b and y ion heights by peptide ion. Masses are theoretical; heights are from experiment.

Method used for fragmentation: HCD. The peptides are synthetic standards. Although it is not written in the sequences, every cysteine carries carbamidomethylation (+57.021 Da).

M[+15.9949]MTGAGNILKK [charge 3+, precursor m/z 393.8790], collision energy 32
147.113	999	y1
251.192	40	y4++
275.208	779	y2
279.083	420	b2
336.724	130	y6++
372.242	160	y7++
380.131	30	b3
388.292	879	y3
400.753	290	y8++
437.152	250	b4
451.277	180	y9++
501.376	410	y4
508.189	90	b5
565.211	50	b6
615.419	120	y5
672.440	539	y6
679.254	90	b7
743.477	300	y7
800.499	619	y8
901.547	110	y9

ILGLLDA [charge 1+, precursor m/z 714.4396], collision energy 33
205.082	40	y2
227.175	280	b2
284.197	999	b3
318.166	80	y3
397.281	390	b4
431.250	20	y4
488.271	20	y5
510.365	30	b5
625.392	20	b6

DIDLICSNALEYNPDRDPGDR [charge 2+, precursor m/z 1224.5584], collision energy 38
175.119	270	y1
229.118	120	b2
290.146	10	y2
344.145	330	b3
444.220	999	y4
457.229	100	b4
559.247	30	y5
570.313	20	b5
602.771	20	y10++
1002.456	30	b9
1052.990	20	y18++

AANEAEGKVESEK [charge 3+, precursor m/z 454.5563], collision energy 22
143.081	160	b2
257.124	20	b3
363.187	10	y3
386.167	10	b4
388.711	40	y7++
453.232	20	y8++
488.751	120	y9++
553.272	100	y10++
591.298	10	y5
610.294	999	y11++
645.812	240	y12++

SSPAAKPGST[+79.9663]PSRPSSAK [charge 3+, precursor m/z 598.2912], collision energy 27
147.113	48	y1
175.071	428	b2
343.161	95	b4
414.198	95	b5
415.230	666	y8++
489.267	95	y5
626.290	666	y12++
652.803	95	b13++
690.338	95	y13++
725.856	285	y14++
761.375	333	y15++
809.901	999	y16++
823.880	48	b17++
829.453	95	y8
964.414	48	b10
1251.573	48	y12

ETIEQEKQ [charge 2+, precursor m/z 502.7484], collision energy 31
147.076	390	y1
231.098	559	b2
532.273	699	y4
661.315	999	y5
774.399	270	y6
875.447	120	y7

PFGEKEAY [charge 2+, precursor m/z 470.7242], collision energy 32
182.081	999	y1
245.128	320	b2
253.118	220	y2
302.150	110	b3
344.669	100	b6++
380.187	190	b7++
431.193	170	b4
510.256	350	y4
559.287	100	b5
639.298	50	y5
688.330	90	b6
696.320	729	y6
843.388	649	y7

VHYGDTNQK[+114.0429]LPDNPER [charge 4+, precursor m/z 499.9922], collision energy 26
175.119	90	y1
201.111	509	y3++
237.135	300	b2
258.132	50	y4++
286.627	20	b5++
304.162	110	y2
337.151	70	b6++
364.172	400	y6++
386.516	30	b9+++
394.172	120	b7++
400.198	100	b3
401.214	999	y3
404.211	10	y9+++
420.714	180	y7++
442.225	20	y10+++
457.219	50	b4
458.201	80	b8++
494.904	50	b12+++
514.250	10	y12+++
515.257	320	y4
541.783	310	y8++
565.269	30	b14+++
572.246	300	b5
579.270	230	b9++
605.812	160	y9++
630.284	160	y5
635.812	240	b10++
662.834	30	y10++
673.294	230	b6
684.339	30	b11++
727.337	649	y6
741.852	60	b12++
787.337	140	b7
798.874	40	b13++
799.382	30	y13++
840.421	70	y7
915.396	140	b8
1270.617	20	b10

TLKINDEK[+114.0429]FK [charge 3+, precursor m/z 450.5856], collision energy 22
147.113	60	y1
215.139	170	b2
268.663	20	y3++
294.181	230	y2
343.198	90	b6++
343.234	10	b3
390.698	30	y5++
407.719	80	b7++
447.719	20	y6++
456.318	30	b4
504.261	50	y7++
528.788	80	b8++
536.319	340	y3
568.309	999	y8++
570.361	30	b5
602.322	30	b9++
624.851	400	y9++
665.362	100	y4
685.388	110	b6
780.389	50	y5
814.430	30	b7
894.432	20	y6
1007.516	30	y7

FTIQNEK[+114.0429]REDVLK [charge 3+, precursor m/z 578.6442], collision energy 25
147.113	40	y1
249.123	180	b2
260.197	20	y2
359.265	30	y3
490.266	20	b4
501.291	40	y7++
565.812	20	y8++
566.299	10	b8++
622.833	160	y9++
686.863	410	y10++
688.334	20	b10++
737.868	20	b11++
743.405	999	y11++
793.928	430	y12++

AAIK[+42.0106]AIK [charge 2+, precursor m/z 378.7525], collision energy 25
143.081	310	b2
147.113	140	y1
256.166	40	b3
260.197	80	y2
307.715	410	y5++
331.234	150	y3
343.234	160	y6++
426.271	60	b4
497.308	70	b5
501.340	609	y4
610.392	10	b6
614.424	999	y5
685.461	320	y6

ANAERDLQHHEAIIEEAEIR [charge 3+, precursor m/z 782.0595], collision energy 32
175.119	164	y1
186.087	41	b2
288.203	356	y2
488.283	150	y4
518.252	123	b9++
586.781	424	b10++
617.325	150	y5
651.303	698	b11++
655.341	274	y11++
657.295	192	b6
686.821	766	b12++
723.870	55	y12++
743.363	315	b13++
746.368	274	y6
770.379	110	b7
799.905	68	b14++
844.442	68	y14++
859.452	506	y7
864.427	68	b15++
898.438	493	b8
928.948	82	b16++
964.466	68	b17++
972.536	356	y8
1028.988	96	b18++
1035.497	999	b9
1043.573	739	y9
1172.616	725	y10
1309.675	137	y11

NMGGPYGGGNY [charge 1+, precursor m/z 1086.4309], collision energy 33
182.081	30	y1
246.091	190	b2
296.124	50	y2
303.112	70	b3
353.146	40	y3
360.134	240	b4
410.167	50	y4
457.186	40	b5
467.188	250	y5
620.250	170	b6
630.252	150	y6
677.271	130	b7
727.305	999	y7
734.293	60	b8
784.326	340	y8
791.314	70	b9
841.348	180	y9
905.357	30	b10
972.388	40	y10